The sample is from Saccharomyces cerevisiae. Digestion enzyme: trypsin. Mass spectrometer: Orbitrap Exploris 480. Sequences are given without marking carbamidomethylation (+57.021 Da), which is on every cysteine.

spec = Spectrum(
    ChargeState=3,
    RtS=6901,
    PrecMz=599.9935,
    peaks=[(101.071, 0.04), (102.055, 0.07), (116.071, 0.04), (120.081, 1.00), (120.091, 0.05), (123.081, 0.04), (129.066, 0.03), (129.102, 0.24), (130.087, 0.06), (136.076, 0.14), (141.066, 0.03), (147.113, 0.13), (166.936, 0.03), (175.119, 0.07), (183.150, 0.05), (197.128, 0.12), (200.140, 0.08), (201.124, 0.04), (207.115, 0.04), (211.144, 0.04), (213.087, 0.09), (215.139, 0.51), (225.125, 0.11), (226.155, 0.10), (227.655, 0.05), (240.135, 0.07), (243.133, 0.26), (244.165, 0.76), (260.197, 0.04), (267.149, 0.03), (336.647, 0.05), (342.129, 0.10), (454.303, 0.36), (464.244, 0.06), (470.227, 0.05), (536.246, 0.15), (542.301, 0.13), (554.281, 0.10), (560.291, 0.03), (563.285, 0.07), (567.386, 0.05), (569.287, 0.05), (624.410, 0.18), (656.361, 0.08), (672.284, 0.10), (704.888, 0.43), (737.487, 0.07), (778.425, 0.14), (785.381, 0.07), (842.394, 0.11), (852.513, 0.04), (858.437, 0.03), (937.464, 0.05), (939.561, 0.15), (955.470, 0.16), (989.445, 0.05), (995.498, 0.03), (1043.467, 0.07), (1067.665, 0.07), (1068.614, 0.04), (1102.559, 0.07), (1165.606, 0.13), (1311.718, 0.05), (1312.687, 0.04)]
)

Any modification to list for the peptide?
Nope.

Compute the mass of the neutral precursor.
M = (m/z − 1.00728) × 3 = 1796.959 Da.

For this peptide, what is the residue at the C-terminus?
Lysine [K].

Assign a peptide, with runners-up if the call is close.
ELFPDEKSDIGIPLPK [secure]

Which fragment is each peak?
mz,ion
147.113,y1
244.165,y2
454.303,y4
227.655,y4^2
567.386,y5
624.410,y6
737.487,y7
852.513,y8
1311.718,y12
656.361,y12^2
704.888,y13^2
778.425,y14^2
243.133,b2
129.102,y1-H2O
130.087,y1-NH3
226.155,y2-H2O
225.125,b2-H2O
842.394,b7-NH3
1043.467,b9-H2O
102.055,a1
215.139,a2
183.150,int IP-CO
211.144,int IP
213.087,int PD
342.129,int PDE
470.227,int PDEK
672.284,int PDEKSD
120.081,imm. F

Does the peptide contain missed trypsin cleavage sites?
Cleavage was missed after K7, for a total of 1.